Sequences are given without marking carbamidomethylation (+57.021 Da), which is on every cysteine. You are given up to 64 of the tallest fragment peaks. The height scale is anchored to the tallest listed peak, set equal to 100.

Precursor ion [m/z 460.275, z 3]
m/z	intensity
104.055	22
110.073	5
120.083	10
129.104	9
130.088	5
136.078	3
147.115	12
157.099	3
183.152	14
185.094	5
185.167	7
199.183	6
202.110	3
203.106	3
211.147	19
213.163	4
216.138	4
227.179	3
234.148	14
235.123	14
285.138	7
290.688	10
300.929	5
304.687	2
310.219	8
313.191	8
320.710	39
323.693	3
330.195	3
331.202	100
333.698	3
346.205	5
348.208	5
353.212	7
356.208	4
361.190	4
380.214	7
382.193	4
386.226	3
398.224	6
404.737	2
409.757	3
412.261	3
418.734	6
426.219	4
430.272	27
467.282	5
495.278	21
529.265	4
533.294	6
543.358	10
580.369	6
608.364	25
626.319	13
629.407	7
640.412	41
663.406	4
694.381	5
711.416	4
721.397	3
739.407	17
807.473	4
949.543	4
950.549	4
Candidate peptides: {"LPHFLMPLVPSK": "50%", "LPHFIMPLVPSK": "50%"}
Leucine and isoleucine cannot be told apart here.
Peak labels, assuming the first: y1 (147.115), y2 (234.148), y3 (331.202), y4 (430.272), y5 (543.358), y6 (640.412), y6^2 (320.710), b2 (211.147), b3 (348.208), b4 (495.278), b5 (608.364), b5^2 (304.687), b6 (739.407), b7^2 (418.734), b8 (949.543), y1-H2O (129.104), y1-NH3 (130.088), y2-H2O (216.138), y3-H2O (313.191), y3-H2O^2 (157.099), y4-H2O (412.261), b3-H2O (330.195), b6-H2O (721.397), a2 (183.152), a4 (467.282), a5 (580.369), a6 (711.416), internal PS (185.094), internal LV-CO (185.167), internal LV (213.163), internal PH (235.123), internal HF (285.138), internal PLV (310.219), internal PHF (382.193), internal HFL (398.224), internal HFLM (529.265), internal PHFLM (626.319), imm(M) (104.055), imm(H) (110.073), imm(F) (120.083), b8+i (950.549)

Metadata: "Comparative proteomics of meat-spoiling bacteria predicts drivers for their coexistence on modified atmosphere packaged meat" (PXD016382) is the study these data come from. Sample conditions: material: bacterial cells; medium: meat simulation medium; time: exponential growth phase. enzyme=trypsin. Precursors were fragmented using HCD; instrument: Q Exactive HF-X.